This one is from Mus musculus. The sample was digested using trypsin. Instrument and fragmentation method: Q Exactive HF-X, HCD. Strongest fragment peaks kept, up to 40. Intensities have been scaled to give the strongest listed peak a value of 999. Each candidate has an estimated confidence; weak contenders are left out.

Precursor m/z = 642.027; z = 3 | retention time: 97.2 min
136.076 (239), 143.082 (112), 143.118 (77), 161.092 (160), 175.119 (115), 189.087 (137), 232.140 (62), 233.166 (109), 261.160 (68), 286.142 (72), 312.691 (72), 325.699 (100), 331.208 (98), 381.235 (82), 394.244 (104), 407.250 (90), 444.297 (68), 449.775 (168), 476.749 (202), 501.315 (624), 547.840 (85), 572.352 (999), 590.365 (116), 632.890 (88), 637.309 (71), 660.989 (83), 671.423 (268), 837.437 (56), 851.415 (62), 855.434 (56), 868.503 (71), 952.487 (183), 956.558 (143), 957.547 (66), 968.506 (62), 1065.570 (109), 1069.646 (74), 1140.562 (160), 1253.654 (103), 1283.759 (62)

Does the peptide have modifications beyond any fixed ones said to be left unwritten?
None to report.

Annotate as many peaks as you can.
a2+ (161.092); y1+ (175.119); b2+ (189.087); y2+ (232.140); b3+ (286.142); y3+ (331.208); y4+ (444.297); y5+ (501.315); y6+ (572.352); y7+ (671.423); b8-H2O+ (837.437); b8+ (855.434); y17++ (868.503); y10+ (956.558); b9+ (968.506); y11+ (1069.646); b11+ (1140.562); b12+ (1253.654); y13+ (1283.759)

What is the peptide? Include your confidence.
STPAFHTIIGDLVAGLVGR (confidence 0.99)

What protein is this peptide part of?
Nucleolar protein 11 (Nol11, Q8BJW5), residues 423 to 441.